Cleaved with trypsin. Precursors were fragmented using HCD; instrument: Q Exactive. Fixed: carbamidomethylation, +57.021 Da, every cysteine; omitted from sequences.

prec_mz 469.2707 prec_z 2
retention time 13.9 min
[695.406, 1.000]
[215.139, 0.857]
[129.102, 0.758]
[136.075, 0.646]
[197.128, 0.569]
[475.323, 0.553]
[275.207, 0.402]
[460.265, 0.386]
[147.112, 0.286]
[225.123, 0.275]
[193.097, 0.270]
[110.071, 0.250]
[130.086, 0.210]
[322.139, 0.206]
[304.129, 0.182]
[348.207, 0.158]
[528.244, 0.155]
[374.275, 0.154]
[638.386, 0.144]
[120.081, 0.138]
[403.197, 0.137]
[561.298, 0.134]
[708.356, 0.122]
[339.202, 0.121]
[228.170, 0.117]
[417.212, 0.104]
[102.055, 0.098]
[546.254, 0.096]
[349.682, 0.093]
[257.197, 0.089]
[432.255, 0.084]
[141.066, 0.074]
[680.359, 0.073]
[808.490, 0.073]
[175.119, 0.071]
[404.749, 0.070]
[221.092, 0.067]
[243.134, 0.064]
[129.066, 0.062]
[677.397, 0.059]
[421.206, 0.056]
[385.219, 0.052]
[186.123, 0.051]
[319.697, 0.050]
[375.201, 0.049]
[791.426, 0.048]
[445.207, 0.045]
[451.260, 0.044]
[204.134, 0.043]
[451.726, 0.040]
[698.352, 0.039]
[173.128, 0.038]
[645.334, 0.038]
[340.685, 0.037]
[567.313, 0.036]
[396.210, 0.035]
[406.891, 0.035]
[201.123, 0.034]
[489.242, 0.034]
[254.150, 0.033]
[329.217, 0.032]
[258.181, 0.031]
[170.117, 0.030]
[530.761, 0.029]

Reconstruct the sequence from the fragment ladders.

Precursor m/z 469.2707, charge 2+, neutral mass 936.527 Da.

Beginning at water plus a proton (19.018), read the y ions from the C-terminus:
y1 147.112: +128.094 = K
y2 275.207: +128.095 = K
y3 374.275: +99.068 = V
y4 475.323: +101.048 = T
y5 638.386: +163.063 = Y
y6 695.406: +57.020 = G
y7 808.490: +113.084 = L/I
Last y ion to whole peptide (MH+): 129.04 = E

b series (read from the N-terminus; start 1.007, a proton):
b2 243.134: +242.127 = possibly E + L/I, or K + N
b? 791.426: +548.292 = an unread stretch
Delta (MH+ - H2O - last b): 128.10 = K

The matched peptide reads ELGYTVKK and has a calculated mass of 936.528 Da. The ladders do not distinguish L from I.

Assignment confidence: 99%
Fragment annotation:
695.406  y6
215.139  a2
129.102  y1-H2O
136.075  Y immonium
475.323  y4
275.207  y2
460.265  precursor-H2O++
147.112  y1
225.123  b2-H2O
193.097  internal GY-CO
130.086  y1-NH3
322.139  internal GYT
304.129  internal GYT-H2O
348.207  y6++
374.275  y3
638.386  y5
339.202  y6-H2O++
228.170  internal VK
102.055  a1
546.254  b5-H2O
257.197  y2-H2O
808.490  y7
404.749  y7++
221.092  internal GY
243.134  b2
677.397  y6-H2O
421.206  internal GYTV
319.697  y5++
791.426  b7
445.207  b4-H2O
173.128  internal TV-CO
201.123  internal TV
329.217  internal TVK
258.181  y2-NH3